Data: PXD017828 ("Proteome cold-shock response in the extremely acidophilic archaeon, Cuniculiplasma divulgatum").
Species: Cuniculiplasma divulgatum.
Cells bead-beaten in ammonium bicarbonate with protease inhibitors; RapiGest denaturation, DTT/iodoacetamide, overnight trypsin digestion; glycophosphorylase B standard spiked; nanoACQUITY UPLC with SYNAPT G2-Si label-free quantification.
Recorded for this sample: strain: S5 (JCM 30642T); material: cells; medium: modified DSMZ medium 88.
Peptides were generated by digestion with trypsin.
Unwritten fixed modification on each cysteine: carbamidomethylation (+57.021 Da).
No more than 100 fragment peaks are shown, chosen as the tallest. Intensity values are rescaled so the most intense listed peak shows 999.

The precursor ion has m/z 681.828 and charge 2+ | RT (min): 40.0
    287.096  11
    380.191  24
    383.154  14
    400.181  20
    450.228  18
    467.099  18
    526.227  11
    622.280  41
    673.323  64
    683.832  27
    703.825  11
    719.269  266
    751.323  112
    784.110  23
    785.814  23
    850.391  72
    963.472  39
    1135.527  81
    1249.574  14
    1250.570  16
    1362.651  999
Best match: INGDLVEGDSSTR
ID confidence: high
Mods: none
Molecular formula: C54H91N17O24
Theoretical neutral mass: 1361.6423 Da
Intensity explained: 78%
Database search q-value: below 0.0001
Observed mass: 1361.641 Da
Residues whose order the peaks leave open: G3-D4, G8-D9, S10-R13
Assignments: 383.154 = b4-NH3+ | 400.181 = b4+ | 450.228 = y4+ | 622.280 = y6+ | 673.323 = precursor-NH3++ | 751.323 = y7+ | 850.391 = y8+ | 963.472 = y9+ | 1135.527 = y11+ | 1249.574 = y12+ | 1250.570 = y12+ 13C | 1362.651 = precursor+